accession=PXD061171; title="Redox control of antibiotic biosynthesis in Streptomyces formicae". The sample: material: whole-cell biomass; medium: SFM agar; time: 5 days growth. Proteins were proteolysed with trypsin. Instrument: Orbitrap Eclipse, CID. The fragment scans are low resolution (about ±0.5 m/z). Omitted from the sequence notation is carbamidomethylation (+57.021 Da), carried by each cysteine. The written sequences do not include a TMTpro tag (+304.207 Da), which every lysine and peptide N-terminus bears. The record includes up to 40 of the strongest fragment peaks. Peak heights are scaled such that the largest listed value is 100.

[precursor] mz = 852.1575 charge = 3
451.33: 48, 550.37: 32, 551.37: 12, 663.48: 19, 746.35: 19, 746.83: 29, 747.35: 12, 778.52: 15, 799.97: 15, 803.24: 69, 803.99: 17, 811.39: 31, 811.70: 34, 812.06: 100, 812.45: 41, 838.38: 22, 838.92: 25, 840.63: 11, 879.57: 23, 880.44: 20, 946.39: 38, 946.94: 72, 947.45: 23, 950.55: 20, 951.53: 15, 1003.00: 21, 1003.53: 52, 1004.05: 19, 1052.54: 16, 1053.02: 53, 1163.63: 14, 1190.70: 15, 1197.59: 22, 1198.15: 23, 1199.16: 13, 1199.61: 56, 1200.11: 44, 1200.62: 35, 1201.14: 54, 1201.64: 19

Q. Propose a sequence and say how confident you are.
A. YGKEFEEIATDLVK
How sure: secure, 99%

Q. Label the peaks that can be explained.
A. 451.33 -> y1; 550.37 -> y2; 663.48 -> y3; 778.52 -> y4; 879.57 -> y5; 950.55 -> y6; 746.83 -> b7²⁺; 803.24 -> b8²⁺; 838.92 -> b9²⁺; 946.94 -> b11²⁺; 1003.53 -> b12²⁺; 1053.02 -> b13²⁺; 551.37 -> y2+i; 951.53 -> y6+i

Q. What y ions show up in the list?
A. y1, y2, y3, y4, y5 and y6.

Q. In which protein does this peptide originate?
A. TraB protein (KY5_2571, A0A291Q7A6), residues 525 to 538.

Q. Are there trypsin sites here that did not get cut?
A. The enzyme failed to cut after K3, giving a count of 1.